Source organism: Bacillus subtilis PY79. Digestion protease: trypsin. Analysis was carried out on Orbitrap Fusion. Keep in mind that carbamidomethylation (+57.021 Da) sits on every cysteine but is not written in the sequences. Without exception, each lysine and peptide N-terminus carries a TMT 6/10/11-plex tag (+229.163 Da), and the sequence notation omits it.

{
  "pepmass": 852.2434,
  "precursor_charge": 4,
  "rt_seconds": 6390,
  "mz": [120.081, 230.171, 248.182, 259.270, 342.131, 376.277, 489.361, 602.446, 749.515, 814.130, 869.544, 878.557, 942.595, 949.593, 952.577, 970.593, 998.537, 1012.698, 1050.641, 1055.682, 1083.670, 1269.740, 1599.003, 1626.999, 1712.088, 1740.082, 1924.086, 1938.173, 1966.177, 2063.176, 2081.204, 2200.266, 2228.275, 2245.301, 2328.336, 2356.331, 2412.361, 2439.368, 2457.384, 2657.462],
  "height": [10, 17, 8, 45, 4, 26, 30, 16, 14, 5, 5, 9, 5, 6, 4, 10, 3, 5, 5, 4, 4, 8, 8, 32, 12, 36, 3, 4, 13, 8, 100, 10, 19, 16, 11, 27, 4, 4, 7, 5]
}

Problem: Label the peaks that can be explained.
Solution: 376.28 [y1 +K] | 489.36 [y2 +L] | 602.45 [y3 +L] | 749.52 [y4 +F] | 878.56 [y5 +E] | 949.59 [y6 +A] | 1050.64 [y7 +T] | 869.54 [b5] | 970.59 [b6 +T] | 1083.67 [b7 +I] | 1269.74 [b9 +GE] | 1627.00 [b10 +K] | 1740.08 [b11 +L] | 1966.18 [b13 +PE] | 2081.20 [b14 +D] | 2228.28 [b15 +F] | 2356.33 [b16 +Q] | 2457.38 [b17 +T] | 2657.46 [b19 +AE] | 952.58 [b6-H2O] | 2439.37 [b17-H2O] | 942.60 [a6] | 1055.68 [a7] | 1599.00 [a10] | 1712.09 [a11] | 1938.17 [a13] | 2200.27 [a15] | 2328.34 [a16] | 342.13 [int PED] | 120.08 [immonium F] | 230.17 [whole tag]

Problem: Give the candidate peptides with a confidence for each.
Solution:
- RIIEQTIGEKLPEDFQTAEFLLK | confident

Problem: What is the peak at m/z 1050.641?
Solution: Ion: y7. m/z: 1050.641. Corresponds to the last 7 residues (TAEFLLK), charge 1+.